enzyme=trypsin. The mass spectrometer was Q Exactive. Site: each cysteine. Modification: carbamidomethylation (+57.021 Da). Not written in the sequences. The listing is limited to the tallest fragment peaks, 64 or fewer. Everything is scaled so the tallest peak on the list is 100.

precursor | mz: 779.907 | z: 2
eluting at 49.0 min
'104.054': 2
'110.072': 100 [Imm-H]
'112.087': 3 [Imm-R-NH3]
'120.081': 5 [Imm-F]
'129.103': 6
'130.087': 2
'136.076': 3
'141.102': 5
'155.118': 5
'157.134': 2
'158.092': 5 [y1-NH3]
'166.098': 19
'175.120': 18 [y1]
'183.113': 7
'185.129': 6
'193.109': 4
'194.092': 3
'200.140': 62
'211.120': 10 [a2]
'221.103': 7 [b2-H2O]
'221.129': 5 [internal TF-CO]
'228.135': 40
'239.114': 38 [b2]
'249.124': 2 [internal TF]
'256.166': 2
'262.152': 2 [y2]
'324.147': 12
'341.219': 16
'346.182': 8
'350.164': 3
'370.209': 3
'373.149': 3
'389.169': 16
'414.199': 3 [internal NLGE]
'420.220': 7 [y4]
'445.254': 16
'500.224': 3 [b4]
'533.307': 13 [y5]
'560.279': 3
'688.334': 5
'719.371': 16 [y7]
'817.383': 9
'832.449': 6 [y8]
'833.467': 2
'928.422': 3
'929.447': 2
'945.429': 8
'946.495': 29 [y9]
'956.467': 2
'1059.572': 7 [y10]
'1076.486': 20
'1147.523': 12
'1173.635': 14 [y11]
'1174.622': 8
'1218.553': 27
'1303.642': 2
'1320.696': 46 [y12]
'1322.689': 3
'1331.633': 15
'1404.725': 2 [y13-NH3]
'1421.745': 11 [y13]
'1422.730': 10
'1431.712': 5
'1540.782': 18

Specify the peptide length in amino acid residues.
Residues: 14.

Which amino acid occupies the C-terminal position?
That is arginine (R).

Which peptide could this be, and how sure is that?
HTFNINLGEIGTSR (99%)
Probable co-eluting peptide: NILAAMQEQDVGNR/2 at m/z 779.88, with b2 228.135, b3 341.219, y3 346.182, y4 445.254, y5 560.279, y7 817.383, y9 1076.486, y10 1147.523, y11 1218.553, y12 1331.633